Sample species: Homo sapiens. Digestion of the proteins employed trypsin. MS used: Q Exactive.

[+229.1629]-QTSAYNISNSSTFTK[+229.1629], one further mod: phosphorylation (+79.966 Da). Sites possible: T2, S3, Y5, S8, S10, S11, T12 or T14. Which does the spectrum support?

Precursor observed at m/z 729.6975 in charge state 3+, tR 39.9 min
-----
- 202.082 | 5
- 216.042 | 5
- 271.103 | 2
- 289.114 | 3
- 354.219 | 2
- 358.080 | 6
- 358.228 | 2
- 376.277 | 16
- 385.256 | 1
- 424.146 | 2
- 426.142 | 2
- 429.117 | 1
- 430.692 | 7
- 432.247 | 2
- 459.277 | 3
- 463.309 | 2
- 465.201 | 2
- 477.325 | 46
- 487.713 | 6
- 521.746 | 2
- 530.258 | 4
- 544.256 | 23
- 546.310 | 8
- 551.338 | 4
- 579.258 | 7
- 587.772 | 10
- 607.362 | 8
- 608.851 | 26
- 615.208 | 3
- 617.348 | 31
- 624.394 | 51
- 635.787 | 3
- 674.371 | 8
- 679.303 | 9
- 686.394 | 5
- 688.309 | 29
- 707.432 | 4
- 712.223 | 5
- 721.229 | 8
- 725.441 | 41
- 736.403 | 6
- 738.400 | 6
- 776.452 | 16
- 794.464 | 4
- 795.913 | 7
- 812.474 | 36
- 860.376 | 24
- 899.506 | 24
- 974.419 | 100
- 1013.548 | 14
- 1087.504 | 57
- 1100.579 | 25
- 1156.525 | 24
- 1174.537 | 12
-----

Assigned site Y5: [+229.1629]-QTSAY[+79.9663]NISNSSTFTK[+229.1629]. Y5 fits b3 at 546.310 and b4 at 617.348; the alternative, S3, fails to. The signal assigned to b2 at 459.277, b3 at 546.310 and b4 at 617.348 is compatible with Y5 and not with T2. b6 at 974.419, b7 at 1087.504 and y8 at 1100.579 can be matched with the modification on Y5, but not with it on S8.

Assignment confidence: almost certain, 99%
Annotated peaks: 202.082 [SN internal], 216.042 [immonium Y(ph)], 271.103 [SNS-18 internal], 289.114 [SNS internal], 354.219 [y4-18^2+], 358.080 [Y[+79.9663]N internal], 358.228 [b1], 376.277 [y1], 429.117 [AY[+79.9663]N internal], 459.277 [b2], 477.325 [y2], 546.310 [b3], 607.362 [y3-17], 617.348 [b4], 624.394 [y3], 707.432 [y4-18], 725.441 [y4], 794.464 [y5-18], 812.474 [y5], 860.376 [b5], 899.506 [y6], 974.419 [b6], 1013.548 [y7], 1087.504 [b7], 1100.579 [y8], 1156.525 [b8-18], 1174.537 [b8]